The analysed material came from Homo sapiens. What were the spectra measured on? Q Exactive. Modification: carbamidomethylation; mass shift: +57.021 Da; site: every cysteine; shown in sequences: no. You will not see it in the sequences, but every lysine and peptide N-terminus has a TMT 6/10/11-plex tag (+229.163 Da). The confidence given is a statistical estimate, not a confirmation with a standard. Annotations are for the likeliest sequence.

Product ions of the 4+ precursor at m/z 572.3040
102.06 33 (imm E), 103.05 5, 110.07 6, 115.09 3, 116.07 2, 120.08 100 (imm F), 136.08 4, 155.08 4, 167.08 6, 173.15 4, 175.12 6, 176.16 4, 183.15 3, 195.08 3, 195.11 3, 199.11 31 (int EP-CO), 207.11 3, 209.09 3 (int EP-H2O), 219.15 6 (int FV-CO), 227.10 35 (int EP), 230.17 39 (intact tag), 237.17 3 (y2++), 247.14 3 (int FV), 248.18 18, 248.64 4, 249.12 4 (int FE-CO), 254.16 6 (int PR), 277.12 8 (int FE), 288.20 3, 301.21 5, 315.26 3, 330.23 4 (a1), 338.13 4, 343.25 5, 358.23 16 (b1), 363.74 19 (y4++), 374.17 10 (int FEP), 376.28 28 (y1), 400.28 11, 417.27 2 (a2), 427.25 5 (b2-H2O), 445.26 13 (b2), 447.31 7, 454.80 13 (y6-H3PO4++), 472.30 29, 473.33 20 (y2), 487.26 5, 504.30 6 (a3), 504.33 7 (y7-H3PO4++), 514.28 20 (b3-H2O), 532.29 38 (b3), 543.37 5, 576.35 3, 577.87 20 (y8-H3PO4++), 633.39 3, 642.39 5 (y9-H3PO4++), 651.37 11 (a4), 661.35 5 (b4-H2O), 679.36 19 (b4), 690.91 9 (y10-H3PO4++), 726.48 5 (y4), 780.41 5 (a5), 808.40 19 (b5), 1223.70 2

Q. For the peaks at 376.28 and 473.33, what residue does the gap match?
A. The interval measures 97.05 and matches proline (P), residue mass 97.05.

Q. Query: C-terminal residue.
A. Residue: lysine (K).

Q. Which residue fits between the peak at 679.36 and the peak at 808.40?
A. For a gap of 129.04, the match is glutamate (E), with residue mass 129.04.

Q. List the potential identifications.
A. QSSFEPEFVIS(ph)PRPK
P(correct): 99%